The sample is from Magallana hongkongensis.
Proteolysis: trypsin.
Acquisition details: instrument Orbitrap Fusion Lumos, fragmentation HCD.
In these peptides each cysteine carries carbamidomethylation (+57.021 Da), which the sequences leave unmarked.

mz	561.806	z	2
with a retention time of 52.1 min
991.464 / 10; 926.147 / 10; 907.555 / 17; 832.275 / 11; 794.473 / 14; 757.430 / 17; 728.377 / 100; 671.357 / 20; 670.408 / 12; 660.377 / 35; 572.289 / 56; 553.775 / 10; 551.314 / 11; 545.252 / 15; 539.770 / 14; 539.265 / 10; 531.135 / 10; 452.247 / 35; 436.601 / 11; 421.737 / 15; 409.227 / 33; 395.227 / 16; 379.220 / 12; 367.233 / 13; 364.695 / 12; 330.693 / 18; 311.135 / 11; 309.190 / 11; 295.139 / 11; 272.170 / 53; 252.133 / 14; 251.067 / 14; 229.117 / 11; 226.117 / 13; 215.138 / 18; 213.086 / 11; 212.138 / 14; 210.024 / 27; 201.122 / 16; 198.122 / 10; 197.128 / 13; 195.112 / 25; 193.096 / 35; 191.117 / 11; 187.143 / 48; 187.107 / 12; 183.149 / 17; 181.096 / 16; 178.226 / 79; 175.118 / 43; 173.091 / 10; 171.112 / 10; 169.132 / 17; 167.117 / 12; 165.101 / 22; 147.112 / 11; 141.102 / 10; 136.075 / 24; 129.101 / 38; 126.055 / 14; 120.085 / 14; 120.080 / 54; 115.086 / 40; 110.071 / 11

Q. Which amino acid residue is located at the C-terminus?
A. The residue is arginine (R).

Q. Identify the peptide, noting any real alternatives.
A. [Gln->pyro-Glu]-QGLLGVYHPR (prob. 99%)

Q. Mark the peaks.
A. 175.118 = y1+; 272.170 = y2+; 409.227 = y3+; 572.289 = y4+; 671.357 = y5+; 728.377 = y6+; 364.695 = y6++; 395.227 = b4+; 452.247 = b5+; 551.314 = b6+; 367.233 = a4+; 110.071 = immonium H; 136.075 = immonium Y

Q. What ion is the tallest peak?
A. m/z: 728.377 | Ion: y6+ | Description: the last 6 residues (GVYHPR), charge 1+